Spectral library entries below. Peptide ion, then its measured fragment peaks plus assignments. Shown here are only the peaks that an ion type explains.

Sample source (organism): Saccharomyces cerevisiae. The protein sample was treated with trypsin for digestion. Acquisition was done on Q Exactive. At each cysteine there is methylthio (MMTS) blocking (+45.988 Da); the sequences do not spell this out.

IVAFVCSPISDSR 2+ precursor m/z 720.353
120.080, int 100 = imm. F
173.128, int 4 = internal IS-CO
175.119, int 29 = y1
185.164, int 60 = a2
191.117, int 26 = internal AF-CO
201.123, int 10 = internal IS
213.159, int 46 = b2
219.112, int 51 = internal AF
262.150, int 24 = y2
284.196, int 30 = b3
318.181, int 18 = internal VAF
403.268, int 9 = a4
431.263, int 11 = b4
674.346, int 20 = y6
761.376, int 20 = y7
910.372, int 65 = y8
1009.437, int 33 = y9
1156.510, int 21 = y10
1227.543, int 41 = y11
Est. probability: 99%

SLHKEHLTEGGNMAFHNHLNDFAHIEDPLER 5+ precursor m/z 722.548
251.149, int 6 = internal LH
320.171, int 7 = b3-H2O
338.182, int 11 = b3
366.693, int 5 = b6++
423.234, int 23 = b7++
473.758, int 11 = b8++
495.220, int 5 = internal HIED
504.757, int 20 = y8++
514.297, int 100 = y4
538.279, int 6 = b9++
595.314, int 6 = b5
613.810, int 7 = y10++
629.325, int 13 = y5
652.324, int 6 = b12++
719.146, int 7 = prec-NH3^5
719.342, int 9 = y12-H2O++
732.380, int 9 = b6
753.356, int 6 = b14++
758.366, int 39 = y6
795.035, int 9 = b21+++
845.381, int 8 = y22+++
853.408, int 12 = y14++
871.451, int 33 = y7
888.405, int 9 = y23+++
910.440, int 5 = y15++
922.092, int 9 = y24+++
978.965, int 5 = y16++
1008.512, int 12 = y8
1079.547, int 6 = y9
Est. probability: 99%